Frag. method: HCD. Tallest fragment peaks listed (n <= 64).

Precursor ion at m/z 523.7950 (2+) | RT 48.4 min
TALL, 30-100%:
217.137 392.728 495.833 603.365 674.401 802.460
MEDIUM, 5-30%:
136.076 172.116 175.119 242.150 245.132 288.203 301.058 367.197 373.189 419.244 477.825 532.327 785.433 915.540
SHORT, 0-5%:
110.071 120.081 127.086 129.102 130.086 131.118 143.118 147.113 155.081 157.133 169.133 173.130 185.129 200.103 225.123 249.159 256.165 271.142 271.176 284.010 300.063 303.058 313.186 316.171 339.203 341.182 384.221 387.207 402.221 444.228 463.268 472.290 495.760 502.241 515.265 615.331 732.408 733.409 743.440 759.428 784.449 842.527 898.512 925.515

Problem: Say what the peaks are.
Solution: a2 (217.137); y7 (802.460); y6 (674.401); y5 (603.365); y3 (419.244); y4 (532.327); b2 (245.132); y7-NH3 (785.433); y1 (175.119); y8 (915.540); b3 (373.189); y2 (288.203); int LQ (242.150); y2-NH3 (271.176); int QA (200.103); int QAA (271.142); int AALM (387.207); b4 (444.228); int LQA (313.186); int AAL (256.165); int AL (185.129); y8-NH3 (898.512); y3-NH3 (402.221); int ALM (316.171); int AL-CO (157.133); b5 (515.265); int LQAA (384.221)

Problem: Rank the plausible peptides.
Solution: MLQAALMLR, 99%